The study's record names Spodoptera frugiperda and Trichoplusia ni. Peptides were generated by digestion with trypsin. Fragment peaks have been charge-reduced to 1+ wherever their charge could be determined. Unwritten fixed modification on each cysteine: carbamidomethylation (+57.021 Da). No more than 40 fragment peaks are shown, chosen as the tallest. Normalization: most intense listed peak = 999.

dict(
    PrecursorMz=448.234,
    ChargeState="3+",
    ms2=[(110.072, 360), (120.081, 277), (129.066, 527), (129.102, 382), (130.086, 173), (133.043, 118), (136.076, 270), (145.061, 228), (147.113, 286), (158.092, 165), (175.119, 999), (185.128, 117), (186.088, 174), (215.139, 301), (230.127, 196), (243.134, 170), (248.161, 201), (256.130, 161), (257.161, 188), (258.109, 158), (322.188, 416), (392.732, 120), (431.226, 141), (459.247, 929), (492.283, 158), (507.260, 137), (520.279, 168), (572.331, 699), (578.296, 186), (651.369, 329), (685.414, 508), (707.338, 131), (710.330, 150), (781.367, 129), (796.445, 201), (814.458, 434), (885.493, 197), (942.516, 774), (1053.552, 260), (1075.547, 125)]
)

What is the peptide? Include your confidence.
{"AGSGQGAELIHFR": 0.99}

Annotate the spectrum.
| m/z | ion |
|---|---|
| 110.072 | H immonium |
| 120.081 | F immonium |
| 129.066 | b2 |
| 145.061 | internal-GS |
| 158.092 | y1-NH3 |
| 175.119 | y1 |
| 186.088 | internal-GQ |
| 215.139 | internal-EL-CO |
| 230.127 | y3²⁺ |
| 243.134 | internal-EL |
| 258.109 | internal-GAE |
| 322.188 | y2 |
| 459.247 | y3 |
| 572.331 | y4 |
| 685.414 | y5 |
| 796.445 | y6-H2O |
| 814.458 | y6 |
| 885.493 | y7 |
| 942.516 | y8 |
| 1053.552 | y9-NH3 |